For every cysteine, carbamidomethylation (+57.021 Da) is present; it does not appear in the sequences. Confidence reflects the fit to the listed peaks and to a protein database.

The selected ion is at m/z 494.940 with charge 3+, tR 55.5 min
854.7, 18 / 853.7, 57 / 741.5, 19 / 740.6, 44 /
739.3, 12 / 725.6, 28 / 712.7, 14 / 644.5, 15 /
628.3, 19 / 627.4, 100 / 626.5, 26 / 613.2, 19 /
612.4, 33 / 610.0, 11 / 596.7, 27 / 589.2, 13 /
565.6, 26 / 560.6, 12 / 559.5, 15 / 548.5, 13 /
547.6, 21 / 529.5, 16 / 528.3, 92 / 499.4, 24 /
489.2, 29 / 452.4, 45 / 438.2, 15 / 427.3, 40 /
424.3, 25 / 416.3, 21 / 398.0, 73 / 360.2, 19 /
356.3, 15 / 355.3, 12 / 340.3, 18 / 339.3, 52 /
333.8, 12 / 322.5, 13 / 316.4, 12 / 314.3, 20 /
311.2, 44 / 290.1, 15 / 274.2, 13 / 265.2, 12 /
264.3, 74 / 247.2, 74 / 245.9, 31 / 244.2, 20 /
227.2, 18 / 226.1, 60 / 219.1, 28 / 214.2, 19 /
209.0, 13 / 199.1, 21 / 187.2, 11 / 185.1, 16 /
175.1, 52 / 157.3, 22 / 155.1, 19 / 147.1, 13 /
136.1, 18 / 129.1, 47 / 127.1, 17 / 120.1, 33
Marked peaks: 175.1 y1 +R, 290.1 y2 +D, 427.3 y3 +H, 528.3 y4 +T, 627.4 y5 +V, 740.6 y6 +I, 853.7 y7 +L, 596.7 y11^2, 398.0 y11^3, 452.4 y12^3 +Y, 157.3 y1-H2O, 274.2 b2-H2O, 499.4 b5-H2O, 264.3 a2, 136.1 Y immonium, 628.3 y5+i, 741.5 y6+i, 854.7 y7+i
Candidate: QYPGAILIVTHDR
Conf.: confident, 99%
PTMs: none
Backbone bonds with an ion: 9 of 12
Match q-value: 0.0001
Measured neutral mass: 1481.798 Da
Residues the ladder does not order: P3-I6

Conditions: Organism of origin: Methylorubrum extorquens PA1. The sample: strain: PA1; material: bacterial cells. The sample was digested using trypsin. MS2 spectra: HCD, acquired on Orbitrap Fusion. Low-resolution MS/MS; allow 0.5 m/z on fragment masses.